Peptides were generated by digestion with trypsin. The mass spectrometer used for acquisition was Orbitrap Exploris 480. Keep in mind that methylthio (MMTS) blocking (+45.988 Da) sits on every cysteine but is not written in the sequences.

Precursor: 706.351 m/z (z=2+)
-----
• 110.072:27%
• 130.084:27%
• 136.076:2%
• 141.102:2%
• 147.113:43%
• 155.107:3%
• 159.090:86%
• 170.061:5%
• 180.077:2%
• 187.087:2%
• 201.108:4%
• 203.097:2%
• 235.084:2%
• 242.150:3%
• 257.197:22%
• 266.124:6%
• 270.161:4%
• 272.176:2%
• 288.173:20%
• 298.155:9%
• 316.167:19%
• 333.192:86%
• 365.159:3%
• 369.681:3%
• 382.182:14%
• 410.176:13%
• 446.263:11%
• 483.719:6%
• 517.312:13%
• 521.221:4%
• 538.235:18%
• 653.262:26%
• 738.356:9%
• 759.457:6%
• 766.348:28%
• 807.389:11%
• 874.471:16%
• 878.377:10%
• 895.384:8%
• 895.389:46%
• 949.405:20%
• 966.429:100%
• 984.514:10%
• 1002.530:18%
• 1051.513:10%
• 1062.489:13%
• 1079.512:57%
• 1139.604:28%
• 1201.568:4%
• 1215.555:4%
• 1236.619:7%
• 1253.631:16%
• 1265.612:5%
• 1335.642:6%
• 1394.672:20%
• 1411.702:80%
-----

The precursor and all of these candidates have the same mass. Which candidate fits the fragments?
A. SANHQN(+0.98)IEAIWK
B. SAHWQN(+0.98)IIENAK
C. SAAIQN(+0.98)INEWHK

It's A: SANHQN(+0.98)IEAIWK. Matching the b and y ions to the spectrum gives 16 for A, 3 for B and 3 for C.

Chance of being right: 0.99
Fragment matches: 110.072 = immonium H | 147.113 = y1 | 159.090 = immonium W | 266.124 = internal HQ | 316.167 = y2-NH3 | 333.192 = y2 | 382.182 = a4 | 410.176 = b4 | 483.719 = b9(2+) | 517.312 = y4 | 538.235 = b5 | 653.262 = b6 | 738.356 = a7 | 766.348 = b7 | 874.471 = y7 | 878.377 = b8-NH3 | 895.389 = b8 | 949.405 = b9-NH3 | 966.429 = b9 | 984.514 = y8-H2O | 1002.530 = y8 | 1051.513 = a10 | 1062.489 = b10-NH3 | 1079.512 = b10 | 1139.604 = y9 | 1236.619 = y10-NH3 | 1253.631 = y10 | 1265.612 = b11 | 1411.702 = parent